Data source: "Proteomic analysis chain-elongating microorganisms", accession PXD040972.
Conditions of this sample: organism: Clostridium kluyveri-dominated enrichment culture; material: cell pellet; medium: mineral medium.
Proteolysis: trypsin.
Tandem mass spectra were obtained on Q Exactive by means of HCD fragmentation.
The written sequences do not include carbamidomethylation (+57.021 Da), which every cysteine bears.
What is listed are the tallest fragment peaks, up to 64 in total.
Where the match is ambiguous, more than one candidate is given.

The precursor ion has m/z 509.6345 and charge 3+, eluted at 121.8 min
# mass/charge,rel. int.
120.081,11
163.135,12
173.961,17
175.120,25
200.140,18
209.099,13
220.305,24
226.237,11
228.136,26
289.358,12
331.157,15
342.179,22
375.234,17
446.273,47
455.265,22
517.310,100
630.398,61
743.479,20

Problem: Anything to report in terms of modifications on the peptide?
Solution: No modifications to list.

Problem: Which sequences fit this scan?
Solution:
1. VQNIVTEIIAASIR - firm

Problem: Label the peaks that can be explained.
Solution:
517.31,y5
630.40,y6
446.27,y4
228.14,b2
175.12,y1
342.18,b3
455.27,b4
743.48,y7
200.14,a2
375.23,y3

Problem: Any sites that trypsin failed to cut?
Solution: None.

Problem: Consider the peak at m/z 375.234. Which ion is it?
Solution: m/z 375.234 is y3: the last 3 residues (SIR), charge 1+.